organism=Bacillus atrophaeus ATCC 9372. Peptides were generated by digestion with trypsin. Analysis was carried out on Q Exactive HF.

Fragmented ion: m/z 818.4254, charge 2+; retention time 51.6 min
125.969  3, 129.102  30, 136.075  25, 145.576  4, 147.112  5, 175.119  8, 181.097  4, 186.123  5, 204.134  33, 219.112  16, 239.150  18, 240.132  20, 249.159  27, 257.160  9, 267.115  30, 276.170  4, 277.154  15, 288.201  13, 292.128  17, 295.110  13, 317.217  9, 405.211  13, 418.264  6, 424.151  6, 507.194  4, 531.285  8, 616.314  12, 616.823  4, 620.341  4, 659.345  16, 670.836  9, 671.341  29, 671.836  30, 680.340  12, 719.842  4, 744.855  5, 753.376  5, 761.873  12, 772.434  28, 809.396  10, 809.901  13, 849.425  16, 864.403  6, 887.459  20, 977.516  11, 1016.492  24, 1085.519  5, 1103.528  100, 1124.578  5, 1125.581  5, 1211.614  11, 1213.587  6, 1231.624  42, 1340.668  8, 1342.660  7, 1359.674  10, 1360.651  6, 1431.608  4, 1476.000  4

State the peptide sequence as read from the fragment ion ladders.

The precursor at m/z 818.4254 with charge 2+ has a neutral mass of 1634.836 Da.

y-ion ladder, read starting at the C-terminus, from H2O plus a proton (19.018):
y1 175.119: +156.101 = R
y2 288.201: +113.082 = L/I
y4 531.285: +243.084 = maybe D + Q, or E + N, or G + W; order not shown
y5 659.345: +128.060 = Q
y6 772.434: +113.089 = L/I
y7 887.459: +115.025 = D
y8 1016.492: +129.033 = E
y9 1103.528: +87.036 = S
y10 1231.624: +128.096 = K
y11 1359.674: +128.050 = Q
Last y ion to MH+: 276.17 = a stretch that the mass alone does not identify

b ions in order from the N-terminus, measured from a proton (1.007):
b2 277.154: +276.147 = maybe L/I + Y; order not shown
b3 405.211: +128.057 = Q
b5 620.341: +215.130 = maybe K + S; order not shown
b7 864.403: +244.062 = maybe D + E; order not shown

The steps fix (276.147 Da)QKSEDLQ(243.084 Da)LR, where a mass stands for residues that they leave open. Mass does not tell L from I, so L stands for either.

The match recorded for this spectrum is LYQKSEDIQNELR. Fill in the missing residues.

Gap 276.147 -> LY (276.147)
Gap 243.084 -> NE (243.086)
Whole peptide: calculated 1634.826 Da, measured 1634.836.

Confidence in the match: very likely
Annotation:
* 136.075 = imm(Y)
* 175.119 = y1
* 249.159 = a2
* 257.160 = int QK
* 277.154 = b2
* 288.201 = y2
* 292.128 = int YQ
* 405.211 = b3
* 531.285 = y4
* 616.314 = y10^2
* 620.341 = b5
* 659.345 = y5
* 671.341 = y11-18^2
* 671.836 = y11-17^2
* 680.340 = y11^2
* 761.873 = y12^2
* 772.434 = y6
* 809.901 = precursor-17^2
* 864.403 = b7
* 887.459 = y7
* 1016.492 = y8
* 1085.519 = y9-18
* 1103.528 = y9
* 1231.624 = y10
* 1342.660 = y11-17
* 1359.674 = y11
Probable co-eluting peptide: YMESFKSNTETIGK, charge 2, m/z 817.89; its peaks: y1 147.112, y2 204.134, b2 295.110, y3 317.217, y4 418.264, b3 424.151, y8 849.425, y9 977.516, y11 1211.614, y12 1340.668